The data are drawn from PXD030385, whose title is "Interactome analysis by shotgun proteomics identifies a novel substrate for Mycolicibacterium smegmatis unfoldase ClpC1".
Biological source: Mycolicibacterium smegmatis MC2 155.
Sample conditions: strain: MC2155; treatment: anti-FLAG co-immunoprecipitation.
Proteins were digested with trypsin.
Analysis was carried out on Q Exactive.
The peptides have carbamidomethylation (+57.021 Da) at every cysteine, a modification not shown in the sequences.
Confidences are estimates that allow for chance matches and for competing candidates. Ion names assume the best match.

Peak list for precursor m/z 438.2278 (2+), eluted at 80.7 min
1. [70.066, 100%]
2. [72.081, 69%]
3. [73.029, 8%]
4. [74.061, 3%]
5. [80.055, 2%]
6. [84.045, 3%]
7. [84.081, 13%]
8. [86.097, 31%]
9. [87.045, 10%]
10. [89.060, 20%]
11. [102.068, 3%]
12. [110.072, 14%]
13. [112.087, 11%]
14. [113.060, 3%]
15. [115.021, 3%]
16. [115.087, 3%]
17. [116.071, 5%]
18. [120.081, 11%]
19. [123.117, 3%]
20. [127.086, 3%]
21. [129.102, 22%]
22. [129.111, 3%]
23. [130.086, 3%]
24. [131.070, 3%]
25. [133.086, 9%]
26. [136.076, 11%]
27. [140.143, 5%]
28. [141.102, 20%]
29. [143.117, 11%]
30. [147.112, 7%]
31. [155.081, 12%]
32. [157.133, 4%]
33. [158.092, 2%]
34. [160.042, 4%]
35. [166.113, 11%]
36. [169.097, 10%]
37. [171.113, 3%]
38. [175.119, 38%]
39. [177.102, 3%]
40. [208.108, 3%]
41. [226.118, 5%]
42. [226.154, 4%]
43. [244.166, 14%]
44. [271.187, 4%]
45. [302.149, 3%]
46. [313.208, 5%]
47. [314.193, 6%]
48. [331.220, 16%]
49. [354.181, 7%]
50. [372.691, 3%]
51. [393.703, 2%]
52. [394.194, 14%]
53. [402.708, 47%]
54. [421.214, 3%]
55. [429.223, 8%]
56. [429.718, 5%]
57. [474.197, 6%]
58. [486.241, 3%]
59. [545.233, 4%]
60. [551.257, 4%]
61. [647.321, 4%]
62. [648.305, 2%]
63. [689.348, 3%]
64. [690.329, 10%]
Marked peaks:
175.12 y1
331.22 y2
354.18 y6^2
402.71 y7^2
169.10 b2
226.12 b3
545.23 b6
158.09 y1-NH3
313.21 y2-H2O
314.19 y2-NH3
486.24 y4-NH3
689.35 y6-H2O
690.33 y6-NH3
393.70 y7-H2O^2
394.19 y7-NH3^2
208.11 b3-H2O
141.10 a2
429.22 precursor-H2O^2
429.72 precursor-NH3^2
127.09 internal PG-CO
155.08 internal PG
302.15 internal PGF
474.20 internal PGFGD
70.07 P immonium
112.09 R-NH3 immonium
120.08 F immonium
Peptide call: APGFGDRR
Conf.: very strong, 98%
Modified residues: none
Formula: C37H58N14O11
Monoisotopic mass: 874.4409 Da
Precursor error: +0.1 ppm
Explained intensity: 52%